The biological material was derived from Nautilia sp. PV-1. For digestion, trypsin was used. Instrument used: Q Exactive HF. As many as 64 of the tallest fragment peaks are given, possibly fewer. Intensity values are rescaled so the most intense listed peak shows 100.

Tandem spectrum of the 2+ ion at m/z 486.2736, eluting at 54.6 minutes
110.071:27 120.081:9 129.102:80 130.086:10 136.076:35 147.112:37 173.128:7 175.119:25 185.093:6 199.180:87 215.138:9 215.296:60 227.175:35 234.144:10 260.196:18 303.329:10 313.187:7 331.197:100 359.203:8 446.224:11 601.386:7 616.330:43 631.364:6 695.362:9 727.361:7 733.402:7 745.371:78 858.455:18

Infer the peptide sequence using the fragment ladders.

The neutral mass is 970.533 Da for the 2+ precursor at m/z 486.2736.

Take water plus a proton (19.018) as the start and read the y series from the C-terminus:
y1 147.112: +128.094 = K
y2 234.144: +87.032 = S
y3 331.197: +97.053 = P
y4 446.224: +115.027 = D
y6 616.330: +170.106 = a mass that would fit A + V, or G + L/I
y7 745.371: +129.041 = E
y8 858.455: +113.084 = L/I
End of the y ladder to MH+: 113.08 = L/I

Result: LLE[170.106 Da]DPSK, incomplete where a mass is shown. Leu and Ile weigh the same, so both are written L.

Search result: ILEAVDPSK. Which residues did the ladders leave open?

AV accounts for the 170.106 gap (calc. 170.106).
Peptide mass: 970.534 Da (calculated).

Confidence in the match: secure, 99%
Labelled peaks: 129.102 is y1-H2O, 130.086 is y1-NH3, 147.112 is y1, 185.093 is PS internal, 199.180 is a2, 227.175 is b2, 234.144 is y2, 313.187 is y3-H2O, 331.197 is y3, 446.224 is y4, 616.330 is y6, 727.361 is y7-H2O, 745.371 is y7, 858.455 is y8